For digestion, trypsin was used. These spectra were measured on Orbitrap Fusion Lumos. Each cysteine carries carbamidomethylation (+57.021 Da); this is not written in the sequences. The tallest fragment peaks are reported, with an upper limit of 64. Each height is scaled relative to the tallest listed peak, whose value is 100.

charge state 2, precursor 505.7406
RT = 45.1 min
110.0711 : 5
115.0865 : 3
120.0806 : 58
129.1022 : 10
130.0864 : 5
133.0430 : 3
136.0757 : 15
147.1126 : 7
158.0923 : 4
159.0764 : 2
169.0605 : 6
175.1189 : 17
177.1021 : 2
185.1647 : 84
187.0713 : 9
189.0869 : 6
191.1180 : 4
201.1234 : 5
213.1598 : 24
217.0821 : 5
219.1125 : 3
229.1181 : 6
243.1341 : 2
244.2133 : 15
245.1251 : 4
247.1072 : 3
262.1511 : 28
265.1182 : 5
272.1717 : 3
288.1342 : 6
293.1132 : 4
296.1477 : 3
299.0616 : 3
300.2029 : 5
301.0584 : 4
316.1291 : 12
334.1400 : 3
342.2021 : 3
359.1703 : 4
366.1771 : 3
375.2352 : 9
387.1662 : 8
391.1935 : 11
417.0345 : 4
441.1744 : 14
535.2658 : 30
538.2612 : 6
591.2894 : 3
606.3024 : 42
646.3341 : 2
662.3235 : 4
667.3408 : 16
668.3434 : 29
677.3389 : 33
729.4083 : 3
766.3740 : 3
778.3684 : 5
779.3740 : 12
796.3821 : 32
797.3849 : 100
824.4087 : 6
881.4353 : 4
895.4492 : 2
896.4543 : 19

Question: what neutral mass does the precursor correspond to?
The expression (m/z − 1.00728) × 2 evaluates to 1009.467 Da.

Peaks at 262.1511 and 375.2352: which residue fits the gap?
They sit 113.0841 apart, and that matches leucine or isoleucine (L/I) (residue mass 113.0841).

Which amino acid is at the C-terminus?
R = arginine.

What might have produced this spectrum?
EGFAACISR (firm)

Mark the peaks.
120.0806 F immonium | 133.0430 C(cam) immonium | 158.0923 y1-NH3 | 159.0764 a2 | 169.0605 b2-H2O | 175.1189 y1 | 187.0713 b2 | 245.1251 y2-NH3 | 262.1511 y2 | 316.1291 b3-H2O | 334.1400 b3 | 375.2352 y3 | 387.1662 b4-H2O | 535.2658 y4 | 606.3024 y5 | 677.3389 y6 | 824.4087 y7 | 881.4353 y8
Likely interfering peptide: LVEYIESR [z=2] - 213.1598 b2 | 342.2021 b3 | 391.1935 y3 | 667.3408 y5 | 796.3821 y6 | 895.4492 y7